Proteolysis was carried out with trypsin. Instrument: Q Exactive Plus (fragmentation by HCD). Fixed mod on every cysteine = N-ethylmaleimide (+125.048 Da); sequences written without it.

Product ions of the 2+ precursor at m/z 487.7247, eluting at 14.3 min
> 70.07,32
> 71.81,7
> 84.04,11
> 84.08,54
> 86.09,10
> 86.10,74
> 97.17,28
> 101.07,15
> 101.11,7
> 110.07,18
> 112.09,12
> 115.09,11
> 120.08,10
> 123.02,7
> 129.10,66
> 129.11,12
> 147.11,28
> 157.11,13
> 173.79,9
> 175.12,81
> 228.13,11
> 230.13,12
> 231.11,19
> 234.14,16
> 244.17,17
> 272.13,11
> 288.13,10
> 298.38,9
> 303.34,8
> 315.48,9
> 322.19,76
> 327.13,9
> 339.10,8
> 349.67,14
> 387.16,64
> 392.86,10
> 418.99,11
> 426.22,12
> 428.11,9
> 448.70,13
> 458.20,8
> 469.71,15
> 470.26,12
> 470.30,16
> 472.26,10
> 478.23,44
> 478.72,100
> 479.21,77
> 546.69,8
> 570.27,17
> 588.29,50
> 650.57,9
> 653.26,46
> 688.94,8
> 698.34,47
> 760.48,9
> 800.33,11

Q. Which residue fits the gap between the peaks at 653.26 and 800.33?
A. Gap 147.07: phenylalanine (F), residue mass 147.07.

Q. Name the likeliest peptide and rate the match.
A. {"RDDHEFR": "90%"}

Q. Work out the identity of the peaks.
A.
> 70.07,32 [unassigned]
> 71.81,7 [unassigned]
> 84.04,11 [Imm-E-H2O]
> 84.08,54 [unassigned]
> 86.09,10 [unassigned]
> 86.10,74 [unassigned]
> 97.17,28 [unassigned]
> 101.07,15 [unassigned]
> 101.11,7 [unassigned]
> 110.07,18 [Imm-H]
> 112.09,12 [Imm-R-NH3]
> 115.09,11 [unassigned]
> 120.08,10 [Imm-F]
> 123.02,7 [unassigned]
> 129.10,66 [unassigned]
> 129.11,12 [unassigned]
> 147.11,28 [unassigned]
> 157.11,13 [y1-H2O]
> 173.79,9 [unassigned]
> 175.12,81 [y1]
> 228.13,11 [unassigned]
> 230.13,12 [unassigned]
> 231.11,19 [unassigned]
> 234.14,16 [unassigned]
> 244.17,17 [unassigned]
> 272.13,11 [b2]
> 288.13,10 [unassigned]
> 298.38,9 [unassigned]
> 303.34,8 [unassigned]
> 315.48,9 [unassigned]
> 322.19,76 [y2]
> 327.13,9 [b5++]
> 339.10,8 [unassigned]
> 349.67,14 [unassigned]
> 387.16,64 [b3]
> 392.86,10 [unassigned]
> 418.99,11 [unassigned]
> 426.22,12 [unassigned]
> 428.11,9 [unassigned]
> 448.70,13 [unassigned]
> 458.20,8 [unassigned]
> 469.71,15 [unassigned]
> 470.26,12 [unassigned]
> 470.30,16 [unassigned]
> 472.26,10 [unassigned]
> 478.23,44 [unassigned]
> 478.72,100 [precursor-H2O++]
> 479.21,77 [precursor-NH3++]
> 546.69,8 [unassigned]
> 570.27,17 [y4-H2O]
> 588.29,50 [y4]
> 650.57,9 [unassigned]
> 653.26,46 [b5]
> 688.94,8 [unassigned]
> 698.34,47 [unassigned]
> 760.48,9 [unassigned]
> 800.33,11 [b6]

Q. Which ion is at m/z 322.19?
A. The peak at m/z 322.19 is y2: the last 2 residues (FR), charge 1+.